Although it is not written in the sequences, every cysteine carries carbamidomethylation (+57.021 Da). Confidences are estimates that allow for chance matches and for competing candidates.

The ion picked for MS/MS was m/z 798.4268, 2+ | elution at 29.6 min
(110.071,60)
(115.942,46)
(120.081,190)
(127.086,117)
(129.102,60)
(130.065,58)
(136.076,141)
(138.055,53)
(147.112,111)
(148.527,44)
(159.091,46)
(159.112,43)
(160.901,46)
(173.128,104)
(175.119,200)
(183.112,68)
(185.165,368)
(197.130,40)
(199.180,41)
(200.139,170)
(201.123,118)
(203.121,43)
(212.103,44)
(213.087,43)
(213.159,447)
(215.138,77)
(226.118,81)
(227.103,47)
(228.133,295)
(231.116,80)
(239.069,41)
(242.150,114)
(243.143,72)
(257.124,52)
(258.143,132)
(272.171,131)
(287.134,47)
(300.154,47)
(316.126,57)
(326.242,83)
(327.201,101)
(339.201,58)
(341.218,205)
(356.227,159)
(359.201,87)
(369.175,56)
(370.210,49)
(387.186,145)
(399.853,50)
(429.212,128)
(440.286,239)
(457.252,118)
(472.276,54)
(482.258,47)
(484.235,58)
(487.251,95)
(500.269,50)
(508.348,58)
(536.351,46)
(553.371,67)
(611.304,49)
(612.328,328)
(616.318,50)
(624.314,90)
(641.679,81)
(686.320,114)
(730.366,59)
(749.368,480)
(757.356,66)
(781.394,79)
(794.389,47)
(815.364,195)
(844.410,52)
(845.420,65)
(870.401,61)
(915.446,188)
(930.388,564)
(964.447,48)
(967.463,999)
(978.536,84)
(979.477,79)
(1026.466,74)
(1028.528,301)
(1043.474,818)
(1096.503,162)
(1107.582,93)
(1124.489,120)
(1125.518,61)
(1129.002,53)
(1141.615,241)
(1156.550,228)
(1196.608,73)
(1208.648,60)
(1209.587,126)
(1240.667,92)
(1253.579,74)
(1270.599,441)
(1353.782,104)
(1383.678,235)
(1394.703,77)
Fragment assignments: 175.12 y1 +R; 272.17 y2 +P; 457.25 y4 +NA; 686.32 y6 +ND; 815.36 y7 +E; 930.39 y8 +D; 1043.47 y9 +L; 1156.55 y10 +I; 1270.60 y11 +N; 1383.68 y12 +I; 213.16 b2 +VI; 326.24 b3 +I; 440.29 b4 +N; 553.37 b5 +I; 1253.58 y11-NH3; 185.17 a2; 341.22 internal-IIN
Rank 1: VIINILDENDNAPR
Match probability: 99%
Mods: none
Theoretical neutral mass: 1594.8315 Da
Precursor mass error: +4.7 ppm
Matched intensity: 34%
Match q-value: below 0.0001
Measured neutral mass: 1594.839 Da
Likely co-fragmented peptide: SGLELEPEEPPGWR/2 at m/z 798.39, with 258.14 b3; 387.19 b4; 500.27 b5; 612.33 y5; 967.46 y8; 1096.50 y9; 1209.59 y10

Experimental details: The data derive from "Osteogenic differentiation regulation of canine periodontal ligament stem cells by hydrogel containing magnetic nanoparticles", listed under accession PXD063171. Sample source (organism): Canis lupus lupus. Sample details: material: periodontal ligament stem cells. The peptides result from digestion with trypsin. Mass spectrometer: Q Exactive.